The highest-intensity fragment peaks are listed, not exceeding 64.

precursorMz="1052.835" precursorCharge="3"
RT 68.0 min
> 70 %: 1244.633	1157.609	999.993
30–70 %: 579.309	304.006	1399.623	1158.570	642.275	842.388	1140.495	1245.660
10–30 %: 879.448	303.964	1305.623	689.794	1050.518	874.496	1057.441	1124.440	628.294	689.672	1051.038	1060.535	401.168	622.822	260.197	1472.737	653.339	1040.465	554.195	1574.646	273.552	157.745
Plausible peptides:
  GGNGNTSPSGDITPGSPSTDISPADGEETVVLK (0.90)
Explained intensity: 59% | Cleavages seen: 9 of 32 | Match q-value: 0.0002 | Neutral mass: 3155.483 Da | Order taken from the database: G1-I12, P14-S16, P17-T19, D20-I21, A24-D25, G26-V31, L32-K33
Assignments:
260.197  y2
874.496  y8
1060.535  y10
1157.609  y11
579.309  y11^2+
1244.633  y12
622.822  y12^2+
1472.737  y14
879.448  y17^2+
999.993  y20^2+
1050.518  y21^2+
1057.441  b12
1399.623  b16
1140.495  b13-H2O
401.168  internal PSTD

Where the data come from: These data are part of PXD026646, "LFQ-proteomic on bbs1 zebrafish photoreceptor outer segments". Derived from Danio rerio. Sample details: material: photoreceptor outer segments (retina); genotype: bbs1 knockout; time: adult, 5 months; extract: sucrose gradient enriched outer segments. Peptides were produced with trypsin as the protease. Spectra were recorded on Q Exactive HF using HCD fragmentation.